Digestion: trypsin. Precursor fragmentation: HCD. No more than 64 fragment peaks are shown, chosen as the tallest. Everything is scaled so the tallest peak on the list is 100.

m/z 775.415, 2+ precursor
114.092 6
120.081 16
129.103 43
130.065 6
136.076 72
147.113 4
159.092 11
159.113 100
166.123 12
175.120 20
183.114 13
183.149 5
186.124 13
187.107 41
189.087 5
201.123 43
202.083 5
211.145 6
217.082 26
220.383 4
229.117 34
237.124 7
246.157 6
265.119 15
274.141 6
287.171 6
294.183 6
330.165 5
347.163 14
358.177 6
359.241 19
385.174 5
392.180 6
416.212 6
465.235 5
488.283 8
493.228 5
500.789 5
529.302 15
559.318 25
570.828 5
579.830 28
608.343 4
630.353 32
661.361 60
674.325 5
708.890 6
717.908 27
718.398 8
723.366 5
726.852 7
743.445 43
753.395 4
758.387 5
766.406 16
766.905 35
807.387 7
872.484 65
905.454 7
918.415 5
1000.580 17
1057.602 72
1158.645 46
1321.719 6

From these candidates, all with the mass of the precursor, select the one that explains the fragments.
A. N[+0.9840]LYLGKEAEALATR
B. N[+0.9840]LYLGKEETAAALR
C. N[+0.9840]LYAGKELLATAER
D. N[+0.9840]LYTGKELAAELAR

D fits best. The b and y ions that match come to 8 for A, 9 for B, 8 for C and 21 for D.

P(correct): 99%
Peak labels: 136.076 [Y immonium]; 175.120 [y1]; 186.124 [GK internal]; 201.123 [a2]; 229.117 [b2]; 237.124 [YT-CO internal]; 246.157 [y2]; 265.119 [YT internal]; 287.171 [TGK internal]; 359.241 [y3]; 392.180 [b3]; 416.212 [TGKE internal]; 465.235 [a4]; 488.283 [y4]; 493.228 [b4]; 500.789 [y9 2+]; 529.302 [y10 2+]; 559.318 [y5]; 570.828 [y11-H2O 2+]; 579.830 [y11 2+]; 630.353 [y6]; 661.361 [y12 2+]; 708.890 [y13-H2O 2+]; 717.908 [y13 2+]; 743.445 [y7]; 766.406 [precursor-H2O 2+]; 766.905 [precursor-NH3 2+]; 807.387 [b7]; 872.484 [y8]; 1000.580 [y9]; 1057.602 [y10]; 1158.645 [y11]; 1321.719 [y12]